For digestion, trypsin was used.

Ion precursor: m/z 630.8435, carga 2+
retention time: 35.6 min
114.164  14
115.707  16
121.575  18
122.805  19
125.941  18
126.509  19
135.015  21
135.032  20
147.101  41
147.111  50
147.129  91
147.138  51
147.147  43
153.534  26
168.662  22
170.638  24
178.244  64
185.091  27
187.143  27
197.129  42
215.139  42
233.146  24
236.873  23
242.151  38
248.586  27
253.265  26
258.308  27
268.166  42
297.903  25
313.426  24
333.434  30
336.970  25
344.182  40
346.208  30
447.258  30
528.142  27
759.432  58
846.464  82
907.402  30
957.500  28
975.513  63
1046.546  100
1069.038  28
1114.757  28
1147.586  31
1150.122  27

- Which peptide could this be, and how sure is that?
  1. LTAESAQLTQAK	0.99

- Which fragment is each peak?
  147.111: y1, 346.208: y3, 447.258: y4, 759.432: y7, 846.464: y8, 975.513: y9, 1046.546: y10, 1147.586: y11, 215.139: b2, 957.500: y9-H2O, 197.129: b2-H2O, 268.166: b3-H2O, 187.143: a2

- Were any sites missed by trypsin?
  No missed cleavages.

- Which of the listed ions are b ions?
  b2.

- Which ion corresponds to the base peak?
  Peak at m/z 1046.546, assigned y10: the last 10 residues (AESAQLTQAK), charge 1+.